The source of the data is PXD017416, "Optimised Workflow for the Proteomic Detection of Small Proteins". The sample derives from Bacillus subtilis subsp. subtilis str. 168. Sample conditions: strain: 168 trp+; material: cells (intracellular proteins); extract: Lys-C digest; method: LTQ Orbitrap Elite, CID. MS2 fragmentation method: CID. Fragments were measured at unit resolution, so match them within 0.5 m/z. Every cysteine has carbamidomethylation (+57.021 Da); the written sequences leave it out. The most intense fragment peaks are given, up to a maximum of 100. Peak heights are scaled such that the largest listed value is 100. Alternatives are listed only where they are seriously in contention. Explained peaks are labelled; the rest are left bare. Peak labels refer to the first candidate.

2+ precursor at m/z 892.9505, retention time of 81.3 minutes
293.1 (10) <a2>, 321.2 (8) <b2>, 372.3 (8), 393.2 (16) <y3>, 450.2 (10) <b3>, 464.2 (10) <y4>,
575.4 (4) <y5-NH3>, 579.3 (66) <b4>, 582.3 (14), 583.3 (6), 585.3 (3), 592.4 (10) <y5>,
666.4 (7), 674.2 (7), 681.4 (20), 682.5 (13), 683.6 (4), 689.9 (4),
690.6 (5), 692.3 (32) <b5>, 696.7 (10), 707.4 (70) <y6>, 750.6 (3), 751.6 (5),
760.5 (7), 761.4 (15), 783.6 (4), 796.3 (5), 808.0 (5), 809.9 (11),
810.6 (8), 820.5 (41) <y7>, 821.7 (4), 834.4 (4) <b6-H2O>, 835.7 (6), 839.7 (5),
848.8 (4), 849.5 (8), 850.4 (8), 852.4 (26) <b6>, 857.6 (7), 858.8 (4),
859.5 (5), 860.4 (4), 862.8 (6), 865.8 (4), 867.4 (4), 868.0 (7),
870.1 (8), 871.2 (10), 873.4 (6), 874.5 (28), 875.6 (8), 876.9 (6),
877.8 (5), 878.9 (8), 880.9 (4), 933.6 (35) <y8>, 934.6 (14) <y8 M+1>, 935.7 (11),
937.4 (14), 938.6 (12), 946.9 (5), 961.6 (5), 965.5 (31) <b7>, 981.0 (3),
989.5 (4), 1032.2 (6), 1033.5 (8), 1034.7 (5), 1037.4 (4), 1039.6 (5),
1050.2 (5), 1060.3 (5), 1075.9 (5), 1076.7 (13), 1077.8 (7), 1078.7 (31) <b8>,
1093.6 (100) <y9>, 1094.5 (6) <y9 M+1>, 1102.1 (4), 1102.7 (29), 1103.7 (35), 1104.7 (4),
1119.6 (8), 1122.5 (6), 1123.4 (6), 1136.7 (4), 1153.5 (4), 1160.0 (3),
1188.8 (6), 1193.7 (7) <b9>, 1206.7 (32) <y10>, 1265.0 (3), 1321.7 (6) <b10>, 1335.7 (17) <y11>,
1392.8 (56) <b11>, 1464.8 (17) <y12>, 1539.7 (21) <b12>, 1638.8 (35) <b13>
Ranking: {"[+26.0157]-FFEEICLLDQAFVK": "probable, 90%"}
Calculated mass: 1783.8855 Da
Precursor mass error: +0.5 ppm
Share of listed intensity explained: 56%
Bonds covered: 12 of 13
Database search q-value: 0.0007
Precursor neutral mass: 1783.886 Da
Residues the ladder does not order: F1-F2